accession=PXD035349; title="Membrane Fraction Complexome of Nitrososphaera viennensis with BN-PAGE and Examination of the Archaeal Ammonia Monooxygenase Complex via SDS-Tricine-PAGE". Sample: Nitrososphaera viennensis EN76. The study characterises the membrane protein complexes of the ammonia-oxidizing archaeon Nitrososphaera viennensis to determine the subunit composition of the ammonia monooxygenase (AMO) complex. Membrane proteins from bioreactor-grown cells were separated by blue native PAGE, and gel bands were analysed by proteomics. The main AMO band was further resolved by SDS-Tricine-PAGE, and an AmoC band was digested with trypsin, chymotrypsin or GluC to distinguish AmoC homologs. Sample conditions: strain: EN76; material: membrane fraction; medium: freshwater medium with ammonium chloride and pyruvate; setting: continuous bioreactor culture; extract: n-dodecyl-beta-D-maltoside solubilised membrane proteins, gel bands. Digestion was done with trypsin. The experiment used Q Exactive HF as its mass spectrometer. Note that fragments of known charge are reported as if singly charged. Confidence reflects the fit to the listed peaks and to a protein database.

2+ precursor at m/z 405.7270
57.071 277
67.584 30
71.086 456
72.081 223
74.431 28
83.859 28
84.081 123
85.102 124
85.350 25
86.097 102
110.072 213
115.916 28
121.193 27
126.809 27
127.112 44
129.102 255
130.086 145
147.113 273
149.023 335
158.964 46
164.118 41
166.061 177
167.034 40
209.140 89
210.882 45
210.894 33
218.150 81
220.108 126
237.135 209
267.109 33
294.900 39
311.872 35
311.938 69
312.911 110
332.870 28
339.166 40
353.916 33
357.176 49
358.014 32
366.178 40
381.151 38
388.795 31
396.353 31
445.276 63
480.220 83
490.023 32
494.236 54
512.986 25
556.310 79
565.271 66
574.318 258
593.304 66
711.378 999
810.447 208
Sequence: VHENLAK
Assignment confidence: 99%
Modifications: none
Calculated mass: 809.4396 Da
Precursor mass error: -0.1 ppm
Cleavages seen: 6 of 6
From protein: Uncharacterized protein (NVIE_014250, A0A060HK41)
Residues: 260-266
Taxon: Nitrososphaera viennensis
Identified fragments:
147.113 y1+ +K
218.150 y2+ +A
445.276 y4+ +NL
574.318 y5+ +E
711.378 y6+ +H
237.135 b2+ +VH
366.178 b3+ +E
480.220 b4+ +N
593.304 b5+ +L
129.102 y1-H2O+
130.086 y1-NH3+
556.310 y5-H2O+
209.140 a2+
810.447 precursor+
267.109 internal HE
339.166 internal ENL-H2O
357.176 internal ENL
381.151 internal HEN
494.236 internal HENL
72.081 Imm-V
84.081 Imm-K-NH3
86.097 Imm-L/I
110.072 Imm-H